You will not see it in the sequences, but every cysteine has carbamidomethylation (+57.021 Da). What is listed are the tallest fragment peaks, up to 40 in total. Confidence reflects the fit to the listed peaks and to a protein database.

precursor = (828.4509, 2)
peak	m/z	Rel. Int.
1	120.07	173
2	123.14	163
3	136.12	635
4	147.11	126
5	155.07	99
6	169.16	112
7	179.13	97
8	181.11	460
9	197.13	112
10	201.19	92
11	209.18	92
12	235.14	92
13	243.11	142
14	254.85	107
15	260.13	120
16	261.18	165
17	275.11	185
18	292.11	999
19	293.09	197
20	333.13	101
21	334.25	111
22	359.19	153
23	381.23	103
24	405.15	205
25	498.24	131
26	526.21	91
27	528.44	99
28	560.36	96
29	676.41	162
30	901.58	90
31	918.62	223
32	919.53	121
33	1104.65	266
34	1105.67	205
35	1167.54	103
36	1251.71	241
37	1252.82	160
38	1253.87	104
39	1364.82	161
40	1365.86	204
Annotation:
* 120.07 = immonium F
* 147.11 = y1
* 243.11 = y2-NH3
* 260.13 = y2
* 275.11 = b2-NH3
* 292.11 = b2
* 359.19 = y3
* 405.15 = b3
* 676.41 = y6
* 901.58 = y8-NH3
* 918.62 = y8
* 919.53 = y8 M+1
* 1104.65 = y9
* 1105.67 = y9 M+1
* 1167.54 = b9-NH3
* 1251.71 = y10
* 1252.82 = y10 M+1
* 1364.82 = y11
Leading candidate: YQIFWNQFGLVLK
Probability correct: 0.99
Modified residues: none | Elemental formula: C83H118N18O18 | Theoretical neutral mass: 1654.8871 Da | Share of listed intensity explained: 53% | Protein match: Chaperone protein HtpG (htpG, P57555) | Location: 371-383 | Measured neutral mass: 1654.887 Da | Order not shown by the fragments: Y1-Q2, N6-Q7, F8-L10

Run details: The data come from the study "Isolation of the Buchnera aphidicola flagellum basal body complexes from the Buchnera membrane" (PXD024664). Sample: Buchnera aphidicola str. APS (Acyrthosiphon pisum). Conditions of this sample: strain: APS (symbiont of Acyrthosiphon pisum); material: Buchnera cells isolated from pea aphids; host: Acyrthosiphon pisum line LSR1, 4th instar. Protease used: trypsin. Recorded on Orbitrap Fusion. MS2 resolution: low (0.5 m/z tolerance).